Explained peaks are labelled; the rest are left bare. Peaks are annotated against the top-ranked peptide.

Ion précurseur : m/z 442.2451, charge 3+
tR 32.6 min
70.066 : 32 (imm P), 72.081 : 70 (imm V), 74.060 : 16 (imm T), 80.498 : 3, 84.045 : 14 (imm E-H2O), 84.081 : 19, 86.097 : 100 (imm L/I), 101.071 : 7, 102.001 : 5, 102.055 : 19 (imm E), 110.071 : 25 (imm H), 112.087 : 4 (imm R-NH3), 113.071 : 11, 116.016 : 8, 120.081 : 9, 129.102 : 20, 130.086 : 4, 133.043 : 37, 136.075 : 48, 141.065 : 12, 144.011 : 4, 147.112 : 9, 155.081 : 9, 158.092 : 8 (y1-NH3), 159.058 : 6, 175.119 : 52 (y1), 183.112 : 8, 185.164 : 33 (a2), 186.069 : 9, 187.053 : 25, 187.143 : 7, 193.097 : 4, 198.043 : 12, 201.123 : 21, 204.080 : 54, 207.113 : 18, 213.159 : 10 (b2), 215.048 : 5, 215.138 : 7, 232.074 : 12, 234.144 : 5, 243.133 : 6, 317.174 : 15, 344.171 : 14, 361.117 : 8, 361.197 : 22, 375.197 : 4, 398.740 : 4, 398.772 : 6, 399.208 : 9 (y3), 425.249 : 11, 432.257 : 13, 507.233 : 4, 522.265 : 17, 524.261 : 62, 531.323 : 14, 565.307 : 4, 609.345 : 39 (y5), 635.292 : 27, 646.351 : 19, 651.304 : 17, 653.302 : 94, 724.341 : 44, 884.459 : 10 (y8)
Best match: VLEVSSTPIHSR
P(correct): 0.90
Modified residues: none; Precursor error: -0.9 ppm; Cleavages seen: 5 of 11; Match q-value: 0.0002

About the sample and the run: The material is from Schistosoma mansoni. Sample details: material: esophageal fragment of adult worm; time: adult, 45 days after mouse infection. Protease: trypsin. Instrument | Q Exactive HF.